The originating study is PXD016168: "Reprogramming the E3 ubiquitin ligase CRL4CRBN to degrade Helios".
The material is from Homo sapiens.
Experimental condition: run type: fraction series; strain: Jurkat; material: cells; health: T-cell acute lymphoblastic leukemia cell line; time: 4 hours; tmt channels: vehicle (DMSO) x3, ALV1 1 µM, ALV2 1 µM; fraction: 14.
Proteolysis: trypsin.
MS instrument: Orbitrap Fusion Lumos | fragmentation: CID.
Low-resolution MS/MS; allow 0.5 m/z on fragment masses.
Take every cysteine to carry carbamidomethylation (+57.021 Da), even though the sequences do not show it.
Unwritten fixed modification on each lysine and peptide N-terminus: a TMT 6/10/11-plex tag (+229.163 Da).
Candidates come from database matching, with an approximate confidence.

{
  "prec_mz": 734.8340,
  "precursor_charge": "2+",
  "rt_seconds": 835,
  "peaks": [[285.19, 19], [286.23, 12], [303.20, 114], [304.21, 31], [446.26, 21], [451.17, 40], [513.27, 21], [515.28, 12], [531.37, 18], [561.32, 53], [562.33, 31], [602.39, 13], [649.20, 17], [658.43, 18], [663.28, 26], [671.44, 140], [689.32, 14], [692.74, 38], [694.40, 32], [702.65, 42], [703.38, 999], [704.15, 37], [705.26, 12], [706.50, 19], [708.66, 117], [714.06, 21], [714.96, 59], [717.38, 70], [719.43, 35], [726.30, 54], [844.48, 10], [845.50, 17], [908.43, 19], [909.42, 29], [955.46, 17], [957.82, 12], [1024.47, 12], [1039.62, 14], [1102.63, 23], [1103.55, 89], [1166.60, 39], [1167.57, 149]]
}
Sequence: TDDM(ox)M(ox)VPDQR, 0.90
Molecular formula: C55[13C]4H98N15[15N]O23S2; Explained intensity: 9%; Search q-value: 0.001; Source protein: AT-rich interactive domain-containing protein 1B (ARID1B, Q8NFD5); Precursor neutral mass: 1467.653 Da; Order not fixed by the main ion series: T1-D2, M4-V6, P7-D8, Q9-R10
Peak annotations: 303.20 (y2), 446.26 (b2), 515.28 (y4), 561.32 (b3), 1166.60 (b8)